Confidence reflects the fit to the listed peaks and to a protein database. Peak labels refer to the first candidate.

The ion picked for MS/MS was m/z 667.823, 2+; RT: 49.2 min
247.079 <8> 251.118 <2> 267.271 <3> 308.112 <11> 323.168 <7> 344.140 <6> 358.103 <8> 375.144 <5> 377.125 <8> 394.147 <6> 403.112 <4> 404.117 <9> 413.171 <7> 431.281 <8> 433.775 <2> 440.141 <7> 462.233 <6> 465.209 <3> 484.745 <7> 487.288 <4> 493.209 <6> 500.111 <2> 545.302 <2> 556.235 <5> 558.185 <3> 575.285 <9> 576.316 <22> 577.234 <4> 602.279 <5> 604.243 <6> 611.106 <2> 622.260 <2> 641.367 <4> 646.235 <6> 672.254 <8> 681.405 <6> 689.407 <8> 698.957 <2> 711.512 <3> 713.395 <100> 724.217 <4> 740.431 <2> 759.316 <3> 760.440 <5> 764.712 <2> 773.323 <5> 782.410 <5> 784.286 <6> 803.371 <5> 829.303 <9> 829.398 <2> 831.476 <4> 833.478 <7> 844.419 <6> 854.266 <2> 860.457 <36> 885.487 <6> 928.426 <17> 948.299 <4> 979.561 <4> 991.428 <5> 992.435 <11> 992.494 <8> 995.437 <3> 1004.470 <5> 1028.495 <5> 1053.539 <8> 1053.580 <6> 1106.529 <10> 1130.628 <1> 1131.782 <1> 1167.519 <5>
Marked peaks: 344.140 = b3; 545.302 = y5; 604.243 = b5-H2O; 622.260 = b5; 713.395 = y7; 860.457 = y8; 1106.529 = y10
Interpretation: VEDMFPADAIAR
Confidence: very likely
PTMs: none
Molecular formula: C58H91N15O19S
Monoisotopic mass: 1333.6336 Da
Matched intensity: 31%
Bond coverage: 5 of 11
Measured neutral mass: 1333.631 Da

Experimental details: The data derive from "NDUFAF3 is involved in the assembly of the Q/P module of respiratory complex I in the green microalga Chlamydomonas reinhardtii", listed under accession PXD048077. Sample origin: Chlamydomonas reinhardtii. Recorded for this sample: material: purified mitochondria; extract: immunoprecipitation eluate. Proteolysis: trypsin. MS instrument: Q Exactive.